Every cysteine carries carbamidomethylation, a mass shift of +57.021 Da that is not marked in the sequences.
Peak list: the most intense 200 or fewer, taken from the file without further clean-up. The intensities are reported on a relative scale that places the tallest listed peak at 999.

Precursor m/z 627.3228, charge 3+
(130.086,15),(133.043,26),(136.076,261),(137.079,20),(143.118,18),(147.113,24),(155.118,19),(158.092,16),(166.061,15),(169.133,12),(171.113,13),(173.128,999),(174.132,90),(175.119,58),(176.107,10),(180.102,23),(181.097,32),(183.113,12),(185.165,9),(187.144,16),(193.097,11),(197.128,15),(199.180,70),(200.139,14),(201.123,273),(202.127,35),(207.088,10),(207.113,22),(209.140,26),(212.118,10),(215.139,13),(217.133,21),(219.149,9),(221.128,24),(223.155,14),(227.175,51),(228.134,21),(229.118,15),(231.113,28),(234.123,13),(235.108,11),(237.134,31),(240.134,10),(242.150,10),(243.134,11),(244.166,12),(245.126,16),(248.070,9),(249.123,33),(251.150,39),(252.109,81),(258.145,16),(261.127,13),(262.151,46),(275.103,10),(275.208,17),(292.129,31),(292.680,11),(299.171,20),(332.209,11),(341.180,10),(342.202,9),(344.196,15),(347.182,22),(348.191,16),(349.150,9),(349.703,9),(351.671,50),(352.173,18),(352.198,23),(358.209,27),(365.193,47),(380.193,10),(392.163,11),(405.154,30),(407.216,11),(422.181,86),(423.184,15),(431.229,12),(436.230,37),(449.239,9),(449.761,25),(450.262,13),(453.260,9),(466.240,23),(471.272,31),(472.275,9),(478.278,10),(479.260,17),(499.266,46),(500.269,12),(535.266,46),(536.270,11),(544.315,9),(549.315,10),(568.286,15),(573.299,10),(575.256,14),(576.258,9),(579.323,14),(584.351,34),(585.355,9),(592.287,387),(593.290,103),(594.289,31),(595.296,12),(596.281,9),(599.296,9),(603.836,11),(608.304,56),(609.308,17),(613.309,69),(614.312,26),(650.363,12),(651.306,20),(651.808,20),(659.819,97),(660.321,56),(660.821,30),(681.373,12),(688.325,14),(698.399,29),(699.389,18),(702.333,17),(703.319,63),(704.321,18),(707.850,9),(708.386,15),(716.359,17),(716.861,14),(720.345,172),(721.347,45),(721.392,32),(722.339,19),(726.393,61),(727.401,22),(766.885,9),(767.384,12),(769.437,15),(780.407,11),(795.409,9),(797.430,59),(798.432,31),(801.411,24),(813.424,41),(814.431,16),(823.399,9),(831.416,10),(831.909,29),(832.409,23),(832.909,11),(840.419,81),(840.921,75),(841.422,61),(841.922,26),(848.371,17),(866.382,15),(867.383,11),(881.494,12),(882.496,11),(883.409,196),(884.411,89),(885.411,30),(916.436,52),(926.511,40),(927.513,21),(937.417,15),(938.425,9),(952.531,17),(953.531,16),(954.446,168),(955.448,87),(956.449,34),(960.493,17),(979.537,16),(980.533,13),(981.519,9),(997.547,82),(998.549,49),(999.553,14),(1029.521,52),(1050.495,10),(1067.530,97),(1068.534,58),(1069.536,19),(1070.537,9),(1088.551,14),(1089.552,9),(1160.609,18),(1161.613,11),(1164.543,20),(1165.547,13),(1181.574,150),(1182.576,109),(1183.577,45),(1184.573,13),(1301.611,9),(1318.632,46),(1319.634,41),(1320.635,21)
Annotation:
mz,ion
175.12,y(1)
262.15,y(2)
422.18,y(3)
535.27,y(4)
592.29,y(5)
720.35,y(6)
883.41,y(7)
954.45,y(8)
1067.53,y(9)
1181.57,y(10)
1318.63,y(11)
659.82,y(11)²⁺
716.36,y(12)²⁺
766.89,y(13)²⁺
840.42,y(14)²⁺
201.12,b(2)
348.19,b(3)
449.24,b(4)
699.39,b(6)
813.42,b(7)
407.22,b(7)²⁺
926.51,b(8)
997.55,b(9)
1160.61,b(10)
158.09,y(1)-NH3
245.13,y(2)-NH3
405.15,y(3)-NH3
575.26,y(5)-NH3
702.33,y(6)-H2O
703.32,y(6)-NH3
351.67,y(6)-H2O²⁺
866.38,y(7)-NH3
937.42,y(8)-NH3
1050.50,y(9)-NH3
1164.54,y(10)-NH3
1301.61,y(11)-NH3
651.31,y(11)-NH3²⁺
707.85,y(12)-NH3²⁺
831.42,y(14)-H2O²⁺
831.91,y(14)-NH3²⁺
183.11,b(2)-H2O
431.23,b(4)-H2O
544.32,b(5)-H2O
681.37,b(6)-H2O
795.41,b(7)-H2O
979.54,b(9)-H2O
173.13,a(2)
143.12,internal GL-CO
171.11,internal GL
187.14,internal TI-CO
197.13,internal TI-H2O
200.14,internal NL-CO
207.11,internal AY-CO
215.14,internal TI
221.13,internal FT-CO
223.16,internal IH-CO
228.13,internal NL
231.11,internal FT-H2O
235.11,internal AY
248.07,internal CS
249.12,internal FT
251.15,internal IH
252.11,internal HN
292.13,internal YQ
299.17,internal NLA
349.15,internal YQG
352.20,internal TIH
365.19,internal IHN
436.23,internal HNLA
466.24,internal TIHN
478.28,internal IHNL
499.27,internal FTIH
133.04,imm C(cam)
136.08,imm Y
137.08,imm Y isotope
174.13,a(2) isotope
202.13,b(2) isotope
352.17,y(6)-H2O²⁺ isotope
423.18,y(3) isotope
500.27,internal FTIH isotope
536.27,y(4) isotope
576.26,y(5)-NH3 isotope
593.29,y(5) isotope
594.29,y(5) 2nd isotope
595.30,y(5) 3rd isotope
651.81,y(11)-NH3²⁺ isotope
660.32,y(11)²⁺ isotope
660.82,y(11)²⁺ 2nd isotope
704.32,y(6)-NH3 isotope
716.86,y(12)²⁺ isotope
721.35,y(6) isotope
767.38,y(13)²⁺ isotope
814.43,b(7) isotope
832.41,y(14)-NH3²⁺ isotope
832.91,y(14)-NH3²⁺ 2nd isotope
840.92,y(14)²⁺ isotope
841.42,y(14)²⁺ 2nd isotope
841.92,y(14)²⁺ 3rd isotope
867.38,y(7)-NH3 isotope
884.41,y(7) isotope
885.41,y(7) 2nd isotope
927.51,b(8) isotope
938.43,y(8)-NH3 isotope
955.45,y(8) isotope
956.45,y(8) 2nd isotope
980.53,b(9)-H2O isotope
998.55,b(9) isotope
999.55,b(9) 2nd isotope
1068.53,y(9) isotope
1069.54,y(9) 2nd isotope
1070.54,y(9) 3rd isotope
1161.61,b(10) isotope
1165.55,y(10)-NH3 isotope
1182.58,y(10) isotope
1183.58,y(10) 2nd isotope
1184.57,y(10) 3rd isotope
1319.63,y(11) isotope
1320.64,y(11) 2nd isotope
Interpretation: TVFTIHNLAYQGLCSR
Match confidence: 0.99
PTMs: only the fixed ones; Matched intensity: 78%; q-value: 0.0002; Source protein: Glycogen synthase (glgA, B5YA13); Location: 153-168; Taxon: Coprothermobacter proteolyticus; Observed mass: 1878.947 Da; Order not shown by the fragments: T1-V2

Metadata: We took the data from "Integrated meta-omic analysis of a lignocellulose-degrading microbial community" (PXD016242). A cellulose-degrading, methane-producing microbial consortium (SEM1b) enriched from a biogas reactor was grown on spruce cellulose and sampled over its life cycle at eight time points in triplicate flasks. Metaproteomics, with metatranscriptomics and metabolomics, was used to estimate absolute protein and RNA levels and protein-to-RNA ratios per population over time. Recorded for this sample: organism: SEM1b microbial consortium (Ruminiclostridium thermocellum, Coprothermobacter proteolyticus, Methanothermobacter thermautotrophicus and others); material: cells from culture; medium: spruce cellulose medium; time: 23 h. The enzyme used for digestion was trypsin. Recorded with HCD fragmentation (instrument: Q Exactive).